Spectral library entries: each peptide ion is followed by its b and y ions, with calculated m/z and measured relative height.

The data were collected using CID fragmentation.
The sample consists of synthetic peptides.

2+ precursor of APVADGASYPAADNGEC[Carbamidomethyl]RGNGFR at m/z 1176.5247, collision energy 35
379.209	1	y3
454.230	1	b5
493.252	1	y4
511.251	1	b6
550.273	2	y5
582.288	1	b7
641.273	1	y11^2+
669.320	1	b8
676.792	1	y12^2+
706.374	1	y6
712.310	1	y13^2+
760.837	2	y14^2+
832.384	2	b9
842.368	2	y15^2+
866.405	5	y7
885.884	1	y16^2+
921.403	1	y17^2+
929.436	1	b10
930.402	1	b19^2+
949.914	100	y18^2+
995.448	1	y8
1000.473	1	b11
1042.946	1	y20^2+
1052.469	1	y9
1071.510	1	b12
1089.469	1	b22^2+
1092.480	3	y21^2+
1141.006	1	y22^2+
1166.512	13	y10
1186.537	1	b13
1281.539	1	y11
1300.580	1	b14
1352.576	1	y12
1357.602	1	b15
1423.613	1	y13
1486.645	2	b16
1520.666	1	y14
1683.729	1	y15
1770.761	1	y16
1802.776	1	b18
1841.798	1	y17
1859.798	1	b19
1898.820	1	y18
1973.841	1	b20

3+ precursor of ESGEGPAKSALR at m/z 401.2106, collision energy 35
144.605	1	y2^2+
175.119	10	y1
180.124	4	y3^2+
217.082	1	b2
223.640	7	y4^2+
274.103	1	b3
288.203	100	y2
323.206	12	y6^2+
359.240	33	y3
371.732	43	y7^2+
403.146	1	b4
422.196	2	b9^2+
446.272	91	y4
457.714	1	b10^2+
464.764	18	y9^2+
493.275	76	y10^2+
514.256	14	b11^2+
536.791	5	y11^2+
557.220	2	b6
574.367	23	y5
628.257	1	b7
645.404	16	y6
742.457	1	y7
843.384	1	b9
914.421	1	b10
928.521	1	y9

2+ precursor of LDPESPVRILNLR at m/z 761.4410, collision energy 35
229.118	1	b2
288.203	1	y2
326.171	1	b3
402.246	1	y3
442.295	1	y7^2+
455.214	1	b4
490.822	1	y8^2+
504.280	1	b9^2+
515.330	1	y4
534.338	13	y9^2+
542.246	1	b5
598.859	1	y10^2+
617.843	1	b11^2+
628.414	1	y5
639.298	1	b6
647.385	100	y11^2+
704.899	1	y12^2+
784.515	1	y6
883.584	1	y7
894.468	1	b8
980.636	1	y8
1007.552	1	b9
1067.668	1	y9
1120.636	1	b10
1196.711	1	y10
1234.679	1	b11
1293.764	1	y11
1347.763	1	b12

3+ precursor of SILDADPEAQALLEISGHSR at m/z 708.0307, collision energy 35
200.109	1	y3^2+
201.123	1	b2
228.619	1	y4^2+
262.151	1	y2
272.135	1	y5^2+
314.207	3	b3
393.199	1	y7^2+
399.210	1	y3
429.234	2	b4
449.741	1	y8^2+
456.231	1	y4
500.271	3	b5
506.283	1	y9^2+
543.263	1	y5
615.298	5	b6
641.349	38	y12^2+
656.347	1	y6
754.397	34	y14^2+
785.390	1	y7
811.910	30	y15^2+
841.394	1	b8
847.429	22	y16^2+
898.474	1	y8
904.942	47	y17^2+
930.971	3	b18^2+
961.484	100	y18^2+
974.487	1	b19^2+
1011.558	1	y9
1040.490	1	b10
1082.595	1	y10
1111.527	1	b11
1210.654	1	y11
1224.611	1	b12
1466.737	1	b14
1507.786	1	y14

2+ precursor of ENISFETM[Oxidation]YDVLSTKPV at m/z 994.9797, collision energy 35
343.234	20	y3
357.177	4	b3
444.209	16	b4
444.282	16	y4
511.282	2	y9^2+
531.314	100	y5
591.277	5	b5
635.323	2	y11^2+
644.398	63	y6
699.845	1	y12^2+
720.320	15	b6
743.466	21	y7
773.379	2	y13^2+
816.895	2	y14^2+
821.368	8	b7
858.493	34	y8
873.437	8	y15^2+
887.914	4	b15^2+
930.458	2	y16^2+
936.440	10	b16^2+
968.403	21	b8
1021.556	36	y9
1131.466	15	b9
1168.592	27	y10
1246.493	18	b10
1269.640	69	y11
1345.562	51	b11
1398.682	50	y12
1458.646	94	b12
1545.678	42	b13
1545.750	42	y13
1632.783	32	y14
1646.725	28	b14
1745.867	2	y15
1774.820	91	b15

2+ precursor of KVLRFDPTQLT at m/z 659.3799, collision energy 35
228.171	1	b2
233.150	1	y2
341.255	1	b3
361.208	1	y3
380.229	1	b6^2+
462.256	1	y4
479.279	1	b8^2+
489.256	1	y8^2+
497.356	2	b4
543.309	36	b9^2+
545.798	1	y9^2+
559.309	26	y5
595.332	1	y10^2+
599.851	100	b10^2+
644.424	3	b5
674.336	1	y6
759.451	47	b6
821.404	1	y7
856.504	1	b7
957.552	4	b8
977.505	1	y8
1085.610	5	b9
1090.589	3	y9
1189.658	3	y10
1198.694	1	b10

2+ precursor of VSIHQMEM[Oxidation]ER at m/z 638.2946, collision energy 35
187.108	1	b2
283.158	1	b5^2+
300.192	1	b3
304.162	3	y2
356.144	1	y5^2+
413.200	1	b7^2+
420.173	2	y6^2+
437.251	19	b4
451.197	8	y3
486.717	1	b8^2+
488.702	100	y7^2+
545.244	36	y8^2+
565.309	20	b5
580.240	19	y4
588.760	22	y9^2+
696.350	8	b6
711.280	41	y5
825.392	7	b7
839.339	55	y6
972.428	2	b8
976.398	18	y7
1089.482	2	y8
1101.470	6	b9
1176.514	1	y9

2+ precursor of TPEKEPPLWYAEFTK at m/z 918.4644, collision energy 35
328.150	3	b3
390.200	1	b7^2+
395.229	3	y3
446.742	1	b8^2+
456.245	11	b4
472.729	1	y7^2+
524.271	3	y4
529.271	1	y8^2+
585.288	27	b5
595.309	4	y5
621.314	1	b10^2+
626.324	7	y10^2+
656.832	1	b11^2+
682.341	1	b6
721.354	2	b12^2+
754.893	16	y12^2+
758.372	7	y6
779.393	1	b7
794.888	2	b13^2+
819.414	9	y13^2+
867.940	6	y14^2+
892.477	3	b8
944.451	4	y7
1057.535	1	y8
1078.557	4	b9
1154.588	5	y9
1241.620	2	b10
1251.641	100	y10
1312.657	2	b11
1380.683	17	y11
1441.700	3	b12
1508.778	3	y12
1588.768	1	b13
1637.821	1	y13
1689.816	1	b14